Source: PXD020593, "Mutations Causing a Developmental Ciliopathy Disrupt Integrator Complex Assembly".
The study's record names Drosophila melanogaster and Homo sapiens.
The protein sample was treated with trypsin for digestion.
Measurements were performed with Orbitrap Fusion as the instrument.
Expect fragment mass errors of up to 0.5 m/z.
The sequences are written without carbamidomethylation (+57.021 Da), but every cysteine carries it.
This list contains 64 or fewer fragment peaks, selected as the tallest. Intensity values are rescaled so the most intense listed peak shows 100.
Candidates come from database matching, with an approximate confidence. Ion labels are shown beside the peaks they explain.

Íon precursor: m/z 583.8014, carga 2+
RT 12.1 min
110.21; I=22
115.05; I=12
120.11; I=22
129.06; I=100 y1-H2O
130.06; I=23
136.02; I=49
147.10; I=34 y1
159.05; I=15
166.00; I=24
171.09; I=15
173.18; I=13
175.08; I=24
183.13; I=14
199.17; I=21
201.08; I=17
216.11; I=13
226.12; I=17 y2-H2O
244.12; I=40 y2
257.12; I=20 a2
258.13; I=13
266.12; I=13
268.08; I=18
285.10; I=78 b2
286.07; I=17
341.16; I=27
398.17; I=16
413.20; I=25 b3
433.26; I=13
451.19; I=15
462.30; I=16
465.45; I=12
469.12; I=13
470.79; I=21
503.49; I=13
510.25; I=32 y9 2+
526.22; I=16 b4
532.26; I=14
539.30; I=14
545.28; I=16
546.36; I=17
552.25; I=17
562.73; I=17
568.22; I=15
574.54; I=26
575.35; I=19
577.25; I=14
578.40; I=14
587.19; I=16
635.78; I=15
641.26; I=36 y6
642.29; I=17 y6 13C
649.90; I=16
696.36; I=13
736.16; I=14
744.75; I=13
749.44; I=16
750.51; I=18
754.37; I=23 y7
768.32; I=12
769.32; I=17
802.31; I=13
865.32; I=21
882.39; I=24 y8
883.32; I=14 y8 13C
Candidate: FHQLPNDAPK, probability 99%
Mods: none; Precursor mass error: +0.2 ppm; Matched intensity: 36%; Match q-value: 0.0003; Protein match: Protein suppressor of sable (su(sable), P22293); Location: 1098-1107; Measured neutral mass: 1165.588 Da; Order not shown by the fragments: P5-A8